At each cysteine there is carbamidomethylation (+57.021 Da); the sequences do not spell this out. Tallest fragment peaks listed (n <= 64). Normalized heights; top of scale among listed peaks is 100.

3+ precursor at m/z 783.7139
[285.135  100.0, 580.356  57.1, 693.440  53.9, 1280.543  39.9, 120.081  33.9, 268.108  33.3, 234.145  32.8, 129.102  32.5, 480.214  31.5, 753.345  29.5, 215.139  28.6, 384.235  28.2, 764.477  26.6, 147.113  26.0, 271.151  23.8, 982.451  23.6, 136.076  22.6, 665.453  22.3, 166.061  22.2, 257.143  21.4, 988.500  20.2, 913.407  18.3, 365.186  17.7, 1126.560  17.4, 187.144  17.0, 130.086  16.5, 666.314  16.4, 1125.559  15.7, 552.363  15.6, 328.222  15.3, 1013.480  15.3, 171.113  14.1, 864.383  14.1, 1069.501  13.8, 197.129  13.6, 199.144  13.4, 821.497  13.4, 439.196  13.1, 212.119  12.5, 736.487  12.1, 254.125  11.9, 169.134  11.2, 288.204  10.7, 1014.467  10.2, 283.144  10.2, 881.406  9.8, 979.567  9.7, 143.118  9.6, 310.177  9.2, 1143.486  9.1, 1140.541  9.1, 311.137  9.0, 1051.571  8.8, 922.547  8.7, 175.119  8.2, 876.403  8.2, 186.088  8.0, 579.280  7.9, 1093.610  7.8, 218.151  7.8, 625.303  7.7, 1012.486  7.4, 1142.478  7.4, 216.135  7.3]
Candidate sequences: {"NRIPVIAGTGNNCTQSSVDMSK": "99%"}
Modifications: only the fixed ones
Monoisotopic mass: 2348.1213 Da
Precursor error: -0.6 ppm
Bonds covered: 19 of 21
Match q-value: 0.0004
Residues whose order the peaks leave open: N1-R2, P4-V5
Matched peaks: 147.11 is y1, 234.15 is y2, 365.19 is y3, 480.21 is y4, 579.28 is y5, 666.31 is y6, 753.35 is y7, 881.41 is y8, 982.45 is y9, 1142.48 is y10, 271.15 is b2, 384.24 is b3, 580.36 is b5, 693.44 is b6, 764.48 is b7, 821.50 is b8, 922.55 is b9, 979.57 is b10, 1093.61 is b11, 129.10 is y1-H2O, 130.09 is y1-NH3, 216.14 is y2-H2O, 864.38 is y8-NH3, 254.13 is b2-NH3, 552.36 is a5, 736.49 is a7, 169.13 is internal PV-CO, 197.13 is internal PV, 1143.49 is y10 M+1

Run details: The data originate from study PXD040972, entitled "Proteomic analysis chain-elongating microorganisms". Recorded for this sample: organism: Clostridium kluyveri-dominated enrichment culture; material: cell pellet; medium: mineral medium. Proteins were cut into peptides with trypsin. Spectra from Q Exactive, fragmentation method HCD.